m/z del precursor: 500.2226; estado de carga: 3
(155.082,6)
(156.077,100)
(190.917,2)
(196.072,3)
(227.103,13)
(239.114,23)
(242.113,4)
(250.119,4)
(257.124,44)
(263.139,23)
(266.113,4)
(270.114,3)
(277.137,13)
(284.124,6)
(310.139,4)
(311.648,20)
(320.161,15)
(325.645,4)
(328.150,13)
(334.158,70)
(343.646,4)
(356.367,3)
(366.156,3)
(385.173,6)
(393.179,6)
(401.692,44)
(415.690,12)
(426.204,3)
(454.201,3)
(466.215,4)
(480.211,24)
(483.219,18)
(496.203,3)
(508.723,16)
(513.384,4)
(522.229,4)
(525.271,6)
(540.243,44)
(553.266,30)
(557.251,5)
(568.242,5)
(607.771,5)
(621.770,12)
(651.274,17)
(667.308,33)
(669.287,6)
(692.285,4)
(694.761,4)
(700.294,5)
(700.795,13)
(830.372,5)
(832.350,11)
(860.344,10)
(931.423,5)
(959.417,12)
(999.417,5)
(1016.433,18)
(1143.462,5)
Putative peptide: VC(cam)RHNYEGPETH 0.99
Chemical formula: C62H91N21O21S
Calculated mass: 1497.6419 Da
Precursor error: +2.7 ppm
Bonds covered: 9 of 11
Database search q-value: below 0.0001
Neutral mass: 1497.646 Da
Order taken from the database: C2-H4
Fragment assignments: {"int(GP)": 155.082, "y1+": 156.077, "int(PE)": 227.103, "y2-H2O+": 239.114, "y4++": 242.113, "y2+": 257.124, "int(EGP-H2O)": 266.113, "b4++": 277.137, "int(EGP)": 284.124, "int(PET-H2O)": 310.139, "b5-NH3++": 325.645, "int(PET)": 328.150, "b5++": 334.158, "int(GPET)": 385.173, "b6++": 415.690, "int(C(cam)RH)": 454.201, "b7++": 480.211, "y4+": 483.219, "b8++": 508.723, "y5-H2O+": 522.229, "a4+": 525.271, "y5+": 540.243, "b4+": 553.266, "b9++": 557.251, "int(C(cam)RHN)": 568.242, "b10++": 621.770, "y6-H2O+": 651.274, "b5+": 667.308, "y6+": 669.287, "y11++": 700.294, "b6+": 830.372, "y7+": 832.350, "a7+": 931.423, "b7+": 959.417, "b8-NH3+": 999.417, "b8+": 1016.433}

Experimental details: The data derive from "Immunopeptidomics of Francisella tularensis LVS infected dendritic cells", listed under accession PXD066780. The workflow contained no protease digestion step. Instrument of acquisition: Q Exactive.